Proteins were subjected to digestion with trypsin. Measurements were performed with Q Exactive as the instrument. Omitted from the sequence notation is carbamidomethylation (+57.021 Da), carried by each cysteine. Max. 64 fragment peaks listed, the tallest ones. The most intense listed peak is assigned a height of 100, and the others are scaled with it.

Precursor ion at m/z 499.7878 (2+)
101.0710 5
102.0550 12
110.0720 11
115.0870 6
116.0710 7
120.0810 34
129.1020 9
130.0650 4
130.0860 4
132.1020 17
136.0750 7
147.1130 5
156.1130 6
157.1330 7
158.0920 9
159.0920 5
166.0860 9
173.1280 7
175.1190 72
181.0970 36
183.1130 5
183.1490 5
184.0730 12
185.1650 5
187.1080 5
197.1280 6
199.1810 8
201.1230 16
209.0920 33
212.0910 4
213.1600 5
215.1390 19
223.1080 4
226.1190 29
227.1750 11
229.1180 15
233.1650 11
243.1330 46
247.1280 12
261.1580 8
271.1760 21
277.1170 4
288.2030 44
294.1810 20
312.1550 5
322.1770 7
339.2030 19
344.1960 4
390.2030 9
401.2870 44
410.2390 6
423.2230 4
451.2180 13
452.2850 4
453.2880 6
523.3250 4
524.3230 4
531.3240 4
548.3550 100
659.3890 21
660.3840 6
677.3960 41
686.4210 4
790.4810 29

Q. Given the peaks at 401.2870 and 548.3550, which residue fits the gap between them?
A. A residue mass of 147.0684, that of phenylalanine (F), matches the observed gap of 147.0680.

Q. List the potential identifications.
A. {"(-17.03)-QPLEFILR": "confident"}

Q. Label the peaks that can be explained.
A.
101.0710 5 immonium Q
102.0550 12 immonium E
110.0720 11 ?
115.0870 6 ?
116.0710 7 ?
120.0810 34 immonium F
129.1020 9 ?
130.0650 4 ?
130.0860 4 ?
132.1020 17 ?
136.0750 7 ?
147.1130 5 ?
156.1130 6 ?
157.1330 7 ?
158.0920 9 y1-NH3
159.0920 5 ?
166.0860 9 ?
173.1280 7 ?
175.1190 72 y1
181.0970 36 a2
183.1130 5 ?
183.1490 5 ?
184.0730 12 ?
185.1650 5 ?
187.1080 5 ?
197.1280 6 ?
199.1810 8 internal-IL-CO
201.1230 16 ?
209.0920 33 b2
212.0910 4 ?
213.1600 5 ?
215.1390 19 internal-LE-CO
223.1080 4 ?
226.1190 29 ?
227.1750 11 internal-IL
229.1180 15 ?
233.1650 11 internal-FI-CO
243.1330 46 internal-LE
247.1280 12 ?
261.1580 8 internal-FI
271.1760 21 y2-NH3
277.1170 4 internal-EF
288.2030 44 y2
294.1810 20 a3
312.1550 5 ?
322.1770 7 b3
339.2030 19 y5++
344.1960 4 ?
390.2030 9 internal-LEF
401.2870 44 y3
410.2390 6 ?
423.2230 4 a4
451.2180 13 b4
452.2850 4 ?
453.2880 6 ?
523.3250 4 ?
524.3230 4 ?
531.3240 4 y4-NH3
548.3550 100 y4
659.3890 21 y5-H2O
660.3840 6 ?
677.3960 41 y5
686.4210 4 ?
790.4810 29 y6